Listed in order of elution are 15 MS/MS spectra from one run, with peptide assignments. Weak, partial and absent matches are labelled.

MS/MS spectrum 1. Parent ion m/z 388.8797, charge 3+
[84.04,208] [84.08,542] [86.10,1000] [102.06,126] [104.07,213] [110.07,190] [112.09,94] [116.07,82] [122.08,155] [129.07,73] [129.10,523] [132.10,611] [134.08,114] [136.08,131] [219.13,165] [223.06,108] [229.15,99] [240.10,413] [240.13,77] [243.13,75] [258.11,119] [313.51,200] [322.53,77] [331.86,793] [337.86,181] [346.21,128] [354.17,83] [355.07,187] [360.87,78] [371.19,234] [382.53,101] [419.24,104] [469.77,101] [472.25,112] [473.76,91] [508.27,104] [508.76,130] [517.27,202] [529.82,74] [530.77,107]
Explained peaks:
ion	m/z
y1 +L	132.10
y2 +S	219.13
b2 +LE	243.13
b9^2	473.76
b10^2 +S	517.27
b3-18	354.17
b10-18^2	508.27
Imm-E-18	84.04
Imm-L/I	86.10
Imm-E	102.06
Imm-H	110.07
b10-18^2 isotope	508.76
Best hit: LEELGHGPLSL
Conf.: 65%
Runners-up: none of these (35%)

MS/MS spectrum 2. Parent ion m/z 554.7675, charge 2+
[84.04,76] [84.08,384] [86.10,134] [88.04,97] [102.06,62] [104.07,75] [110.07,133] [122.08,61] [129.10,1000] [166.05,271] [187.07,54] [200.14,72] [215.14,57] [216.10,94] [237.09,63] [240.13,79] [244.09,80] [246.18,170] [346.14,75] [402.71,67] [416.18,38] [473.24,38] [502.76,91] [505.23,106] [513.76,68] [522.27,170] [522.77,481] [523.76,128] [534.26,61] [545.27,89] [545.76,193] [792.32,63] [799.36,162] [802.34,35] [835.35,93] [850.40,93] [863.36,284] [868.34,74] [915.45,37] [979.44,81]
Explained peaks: nothing assigned
Best hit: no reliable match

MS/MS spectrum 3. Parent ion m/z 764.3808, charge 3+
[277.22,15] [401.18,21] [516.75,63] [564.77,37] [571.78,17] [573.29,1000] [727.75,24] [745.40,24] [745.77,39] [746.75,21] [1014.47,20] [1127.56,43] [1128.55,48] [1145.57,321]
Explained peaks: nothing assigned
Best hit: no reliable match

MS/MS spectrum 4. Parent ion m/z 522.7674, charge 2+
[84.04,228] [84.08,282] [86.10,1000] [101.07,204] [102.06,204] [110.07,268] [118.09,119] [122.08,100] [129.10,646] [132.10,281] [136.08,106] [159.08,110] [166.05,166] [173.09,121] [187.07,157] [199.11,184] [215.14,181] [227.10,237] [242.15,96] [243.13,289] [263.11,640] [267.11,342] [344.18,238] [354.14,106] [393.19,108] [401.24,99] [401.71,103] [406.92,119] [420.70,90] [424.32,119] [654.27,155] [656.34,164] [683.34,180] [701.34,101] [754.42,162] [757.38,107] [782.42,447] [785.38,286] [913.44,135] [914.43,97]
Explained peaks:
ion	m/z
y1 +L	132.10
y6^2	401.71
b2 +LE	243.13
b5 +REQ	656.34
b6 +E	785.38
b6^2	393.19
b7 +Q	913.44
y2-18	242.15
y7-17	914.43
a2	215.14
a6	757.38
Imm-E-18	84.04
Imm-L/I	86.10
Imm-Q	101.07
Imm-E	102.06
Best hit: LEREQEQL
Conf.: 70%
Runners-up: none of these (30%)

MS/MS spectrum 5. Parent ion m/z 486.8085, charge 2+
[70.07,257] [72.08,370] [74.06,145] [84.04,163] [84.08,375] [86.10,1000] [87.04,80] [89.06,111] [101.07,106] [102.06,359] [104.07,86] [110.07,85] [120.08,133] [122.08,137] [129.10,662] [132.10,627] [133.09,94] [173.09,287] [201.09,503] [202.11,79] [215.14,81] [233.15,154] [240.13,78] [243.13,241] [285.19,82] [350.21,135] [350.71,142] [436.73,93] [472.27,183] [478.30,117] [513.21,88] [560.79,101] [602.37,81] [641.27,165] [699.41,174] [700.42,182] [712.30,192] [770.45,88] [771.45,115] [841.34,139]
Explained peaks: nothing assigned
Best hit: no peptide assigned

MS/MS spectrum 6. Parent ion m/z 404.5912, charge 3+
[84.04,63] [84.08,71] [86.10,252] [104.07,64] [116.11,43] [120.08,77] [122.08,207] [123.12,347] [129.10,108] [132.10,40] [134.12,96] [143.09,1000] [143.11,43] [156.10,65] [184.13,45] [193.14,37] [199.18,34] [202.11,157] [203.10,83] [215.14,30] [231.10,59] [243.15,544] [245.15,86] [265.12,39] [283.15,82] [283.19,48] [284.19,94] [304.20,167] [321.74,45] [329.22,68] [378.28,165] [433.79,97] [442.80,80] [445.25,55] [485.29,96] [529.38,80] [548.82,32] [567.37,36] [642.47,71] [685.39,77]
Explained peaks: nothing assigned
Best hit: no peptide assigned

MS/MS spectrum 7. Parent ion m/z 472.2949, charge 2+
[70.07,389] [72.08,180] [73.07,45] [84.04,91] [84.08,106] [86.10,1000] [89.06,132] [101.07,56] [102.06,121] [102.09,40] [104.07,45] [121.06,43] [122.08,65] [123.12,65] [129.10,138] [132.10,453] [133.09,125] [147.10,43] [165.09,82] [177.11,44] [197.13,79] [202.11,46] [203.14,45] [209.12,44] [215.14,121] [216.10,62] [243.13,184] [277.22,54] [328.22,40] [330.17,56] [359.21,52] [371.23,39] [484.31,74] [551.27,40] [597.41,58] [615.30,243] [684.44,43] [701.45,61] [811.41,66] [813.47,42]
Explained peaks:
ion	m/z
y1 +I	132.10
y6	701.45
b2 +LE	243.13
b3 +K	371.23
b4 +L	484.31
b6 +IS	684.44
y3-17	330.17
y7-17	813.47
a2	215.14
SQ internal	216.10
Imm-E-18	84.04
Imm-K-17	84.08
Imm-L/I	86.10
Imm-Q	101.07
Imm-E	102.06
Best hit: LEKLISQI
Conf.: 55%
Runners-up: LEKIISQL (20%); none of these (25%)
The sequence fits with Ile and with Leu.

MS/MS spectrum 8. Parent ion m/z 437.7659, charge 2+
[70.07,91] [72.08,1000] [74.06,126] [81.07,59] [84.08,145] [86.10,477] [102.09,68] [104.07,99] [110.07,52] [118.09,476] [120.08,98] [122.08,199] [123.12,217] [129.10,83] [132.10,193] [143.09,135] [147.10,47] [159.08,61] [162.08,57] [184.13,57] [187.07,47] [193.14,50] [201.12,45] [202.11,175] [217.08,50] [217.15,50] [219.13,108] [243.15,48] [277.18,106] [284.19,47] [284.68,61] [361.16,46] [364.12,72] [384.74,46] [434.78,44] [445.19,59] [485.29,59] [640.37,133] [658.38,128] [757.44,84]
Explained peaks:
ion	m/z
y1 +V	118.09
y2 +V	217.15
b6	658.38
b7 +V	757.44
b6-18	640.37
Imm-V	72.08
Imm-T	74.06
Imm-K-17	84.08
Imm-L/I	86.10
Best hit: KDILTSVV
Conf.: 15%
Runners-up: DLLKTSVV (15%); ATAISTIVV (5%); none of these (65%)
More than one peptide fits the precursor and some of the fragments.

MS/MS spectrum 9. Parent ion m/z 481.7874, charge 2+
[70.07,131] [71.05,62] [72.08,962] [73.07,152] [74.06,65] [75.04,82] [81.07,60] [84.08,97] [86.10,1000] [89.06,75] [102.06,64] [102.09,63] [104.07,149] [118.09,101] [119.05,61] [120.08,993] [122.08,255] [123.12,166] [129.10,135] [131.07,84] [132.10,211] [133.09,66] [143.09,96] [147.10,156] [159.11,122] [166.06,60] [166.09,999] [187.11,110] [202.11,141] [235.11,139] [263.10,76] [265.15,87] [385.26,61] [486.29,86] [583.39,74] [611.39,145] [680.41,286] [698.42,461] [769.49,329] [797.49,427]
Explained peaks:
ion	m/z
y1 +F	166.09
y2 +V	265.15
b5	611.39
b6 +S	698.42
b7 +V	797.49
b6-18	680.41
a5	583.39
a7	769.49
SV-28 internal	159.11
SV internal	187.11
Imm-V	72.08
Imm-L/I	86.10
Imm-F	120.08
Best hit: IDRLISVF
Conf.: 60%
Runners-up: none of these (40%)

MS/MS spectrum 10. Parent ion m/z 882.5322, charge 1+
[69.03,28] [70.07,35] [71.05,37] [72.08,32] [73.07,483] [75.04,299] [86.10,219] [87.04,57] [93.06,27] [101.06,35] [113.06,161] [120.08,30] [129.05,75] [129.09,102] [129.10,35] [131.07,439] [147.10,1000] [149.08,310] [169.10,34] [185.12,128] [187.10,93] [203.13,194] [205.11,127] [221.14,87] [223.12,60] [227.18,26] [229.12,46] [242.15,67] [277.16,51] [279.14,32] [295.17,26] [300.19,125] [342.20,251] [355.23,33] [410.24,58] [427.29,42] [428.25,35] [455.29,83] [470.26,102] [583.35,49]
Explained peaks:
ion	m/z
y3 +PAI	300.19
y4 +Q	428.25
b2 +ID	229.12
b3 +I	342.20
b4 +L	455.29
b5 +Q	583.35
y4-18	410.24
a4	427.29
Imm-P	70.07
Imm-L/I	86.10
Best hit: IDILQPAI
Conf.: 80%
Runners-up: LDLIAGLPA (5%); IDIIQPAL (5%)

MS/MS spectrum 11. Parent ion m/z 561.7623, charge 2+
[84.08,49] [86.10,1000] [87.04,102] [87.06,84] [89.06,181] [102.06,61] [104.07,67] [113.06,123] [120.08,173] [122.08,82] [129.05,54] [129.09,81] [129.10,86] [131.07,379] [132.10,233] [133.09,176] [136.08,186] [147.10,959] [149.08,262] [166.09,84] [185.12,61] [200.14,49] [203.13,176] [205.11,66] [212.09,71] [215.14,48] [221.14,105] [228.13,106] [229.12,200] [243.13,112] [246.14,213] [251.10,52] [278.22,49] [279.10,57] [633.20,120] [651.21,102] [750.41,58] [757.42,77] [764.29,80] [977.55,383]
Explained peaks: nothing assigned
Best hit: unassigned

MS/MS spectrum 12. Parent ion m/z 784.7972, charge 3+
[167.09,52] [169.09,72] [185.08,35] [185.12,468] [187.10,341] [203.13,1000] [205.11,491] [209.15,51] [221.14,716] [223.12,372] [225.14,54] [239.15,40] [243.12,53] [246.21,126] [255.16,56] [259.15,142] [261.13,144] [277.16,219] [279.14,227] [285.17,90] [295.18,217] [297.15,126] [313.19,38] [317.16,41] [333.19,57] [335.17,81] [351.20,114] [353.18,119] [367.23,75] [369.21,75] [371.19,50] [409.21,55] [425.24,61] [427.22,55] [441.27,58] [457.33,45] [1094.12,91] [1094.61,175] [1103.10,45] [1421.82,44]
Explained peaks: nothing assigned
Best hit: unassigned

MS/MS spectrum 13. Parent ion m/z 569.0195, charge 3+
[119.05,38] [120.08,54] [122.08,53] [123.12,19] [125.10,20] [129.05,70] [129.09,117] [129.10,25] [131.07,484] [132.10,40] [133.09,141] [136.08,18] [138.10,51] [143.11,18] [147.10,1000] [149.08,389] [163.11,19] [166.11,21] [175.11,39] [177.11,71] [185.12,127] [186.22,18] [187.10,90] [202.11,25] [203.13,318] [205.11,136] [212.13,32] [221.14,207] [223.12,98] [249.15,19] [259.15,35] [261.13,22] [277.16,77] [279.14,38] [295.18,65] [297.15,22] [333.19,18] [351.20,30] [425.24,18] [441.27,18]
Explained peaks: nothing assigned
Best hit: no reliable match

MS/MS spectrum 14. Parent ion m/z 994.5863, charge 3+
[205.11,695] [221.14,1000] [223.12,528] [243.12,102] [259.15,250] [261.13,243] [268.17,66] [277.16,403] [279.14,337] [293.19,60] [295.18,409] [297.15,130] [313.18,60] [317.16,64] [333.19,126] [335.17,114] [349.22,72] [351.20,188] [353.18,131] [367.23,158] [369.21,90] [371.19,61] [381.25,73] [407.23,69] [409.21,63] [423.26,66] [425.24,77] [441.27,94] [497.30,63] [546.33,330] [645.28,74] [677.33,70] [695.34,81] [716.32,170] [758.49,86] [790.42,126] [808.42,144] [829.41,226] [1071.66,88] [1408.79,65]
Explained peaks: nothing assigned
Best hit: no reliable match

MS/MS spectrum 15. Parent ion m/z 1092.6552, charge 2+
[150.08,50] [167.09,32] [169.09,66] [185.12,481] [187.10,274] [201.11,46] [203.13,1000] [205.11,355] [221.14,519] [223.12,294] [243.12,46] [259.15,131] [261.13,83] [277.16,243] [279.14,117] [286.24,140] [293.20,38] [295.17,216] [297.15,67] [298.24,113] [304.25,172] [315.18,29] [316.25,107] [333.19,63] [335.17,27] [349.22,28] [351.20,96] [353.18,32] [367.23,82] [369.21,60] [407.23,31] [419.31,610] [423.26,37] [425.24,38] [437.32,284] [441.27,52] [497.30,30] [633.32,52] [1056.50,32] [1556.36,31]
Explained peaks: nothing assigned
Best hit: none found

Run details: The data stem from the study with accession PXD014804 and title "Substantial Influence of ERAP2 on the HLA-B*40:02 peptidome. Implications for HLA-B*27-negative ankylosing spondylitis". Species sampled: Homo sapiens. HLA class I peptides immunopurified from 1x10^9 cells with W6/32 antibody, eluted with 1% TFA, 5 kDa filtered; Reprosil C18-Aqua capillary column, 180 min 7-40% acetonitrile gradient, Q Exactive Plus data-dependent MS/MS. Conditions of this sample: strain: HMy2.C1R transfected with HLA-B*40:02; material: B lymphoblastoid cells; extract: HLA class I-bound peptides (W6/32 immunoaffinity, acid elution). Note that the peptides were measured with no protease digestion. The fragments were produced by HCD.